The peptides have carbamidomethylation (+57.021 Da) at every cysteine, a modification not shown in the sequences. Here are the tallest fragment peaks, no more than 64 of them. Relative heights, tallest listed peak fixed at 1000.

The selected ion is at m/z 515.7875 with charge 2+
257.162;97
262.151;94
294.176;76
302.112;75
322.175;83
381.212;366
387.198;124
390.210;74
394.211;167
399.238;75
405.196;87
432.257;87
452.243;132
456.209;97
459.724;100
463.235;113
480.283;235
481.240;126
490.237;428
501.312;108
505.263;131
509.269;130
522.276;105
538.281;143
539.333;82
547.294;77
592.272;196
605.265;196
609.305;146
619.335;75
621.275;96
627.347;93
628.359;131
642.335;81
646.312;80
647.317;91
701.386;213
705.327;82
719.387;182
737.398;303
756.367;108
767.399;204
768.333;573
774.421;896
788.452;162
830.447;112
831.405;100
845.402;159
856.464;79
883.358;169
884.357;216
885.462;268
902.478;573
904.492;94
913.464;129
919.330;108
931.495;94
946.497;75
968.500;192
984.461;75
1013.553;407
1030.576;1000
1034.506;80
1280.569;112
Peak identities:
294.176,y2 +FK
381.212,y3 +S
480.283,y4 +V
627.347,y5 +F
774.421,y6 +F
902.478,y7 +Q
257.162,b2 +KQ
737.398,b6
885.462,y7-NH3
387.198,b3-NH3
719.387,b6-H2O
1030.576,precursor
394.211,FFV internal
Proposed peptide: KQFFVSFK - 0.99
Mods: none; Formula: C52H75N11O11; Monoisotopic mass: 1029.5648 Da; Intensity explained: 39%; Backbone bonds with an ion: 6 of 7; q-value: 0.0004; From protein: Inhibin beta A chain (INHBA, P08476); Position in protein: 324-331

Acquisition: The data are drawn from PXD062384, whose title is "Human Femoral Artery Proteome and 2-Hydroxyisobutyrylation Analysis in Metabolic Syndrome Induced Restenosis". The sample was prepared from Homo sapiens. Proteolytic enzyme: trypsin. Mass spectrometer: timsTOF Pro. Where isotope peaks gave a fragment's charge, it was converted to its singly charged m/z.